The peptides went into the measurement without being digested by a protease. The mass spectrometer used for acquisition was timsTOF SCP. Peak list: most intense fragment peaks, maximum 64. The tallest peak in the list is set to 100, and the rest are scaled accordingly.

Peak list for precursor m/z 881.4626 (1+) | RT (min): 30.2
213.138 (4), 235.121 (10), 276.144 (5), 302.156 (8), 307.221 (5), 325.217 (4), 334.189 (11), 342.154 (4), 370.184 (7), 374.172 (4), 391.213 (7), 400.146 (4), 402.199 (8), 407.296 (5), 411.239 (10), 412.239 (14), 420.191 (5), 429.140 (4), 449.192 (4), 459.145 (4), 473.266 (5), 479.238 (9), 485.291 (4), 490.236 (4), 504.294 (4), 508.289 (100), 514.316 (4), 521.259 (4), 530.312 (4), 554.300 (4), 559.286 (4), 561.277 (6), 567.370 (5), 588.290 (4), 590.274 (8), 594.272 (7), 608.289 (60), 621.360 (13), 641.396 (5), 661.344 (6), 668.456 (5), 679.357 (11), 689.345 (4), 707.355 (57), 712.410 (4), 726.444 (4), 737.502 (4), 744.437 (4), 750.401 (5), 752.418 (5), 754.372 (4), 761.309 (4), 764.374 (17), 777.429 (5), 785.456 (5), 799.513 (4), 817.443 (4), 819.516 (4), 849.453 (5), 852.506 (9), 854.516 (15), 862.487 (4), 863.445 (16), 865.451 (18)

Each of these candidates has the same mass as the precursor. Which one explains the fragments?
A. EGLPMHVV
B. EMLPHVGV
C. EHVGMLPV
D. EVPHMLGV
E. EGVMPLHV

Answer: B, EMLPHVGV.

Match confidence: secure, 99%
Peaks accounted for: 508.289 -> y5, 608.289 -> b5, 707.355 -> b6, 764.374 -> b7, 863.445 -> prec-H2O, 621.360 -> y6, 679.357 -> a6, 334.189 -> int(PHV), 411.239 -> y4, 235.121 -> int(PH), 479.238 -> int(MLPH), 590.274 -> b5-H2O, 391.213 -> int(PHVG), 752.418 -> y7, 689.345 -> b6-H2O, 374.172 -> b3